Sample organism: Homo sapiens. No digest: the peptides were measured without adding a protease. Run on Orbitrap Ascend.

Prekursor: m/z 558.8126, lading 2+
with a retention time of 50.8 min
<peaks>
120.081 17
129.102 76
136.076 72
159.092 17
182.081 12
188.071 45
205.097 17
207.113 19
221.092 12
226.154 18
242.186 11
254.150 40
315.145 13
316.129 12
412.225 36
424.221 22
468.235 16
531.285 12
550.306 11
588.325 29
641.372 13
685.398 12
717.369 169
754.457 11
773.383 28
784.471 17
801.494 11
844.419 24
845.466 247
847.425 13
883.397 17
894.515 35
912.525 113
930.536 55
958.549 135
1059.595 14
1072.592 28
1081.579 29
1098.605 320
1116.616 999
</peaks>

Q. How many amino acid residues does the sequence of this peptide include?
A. Its length is 9 residues.

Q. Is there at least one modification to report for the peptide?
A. Nope.

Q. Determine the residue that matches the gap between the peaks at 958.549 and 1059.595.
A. They sit 101.046 apart, and that matches threonine (T) (residue mass 101.048).

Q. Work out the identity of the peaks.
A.
- 205.097: y1+ +W
- 588.325: y4+ +RVQ
- 717.369: y5+ +E
- 845.466: y6+ +K
- 958.549: y7+ +L
- 1059.595: y8+ +T
- 685.398: b6+
- 784.471: b7+ +V
- 912.525: b8+ +Q
- 315.145: y2-H2O+
- 316.129: y2-NH3+
- 254.150: b3-H2O+
- 894.515: b8-H2O+
- 1116.616: precursor+
- 159.092: imm W

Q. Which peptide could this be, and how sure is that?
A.
1) GTLKERVQW - 99%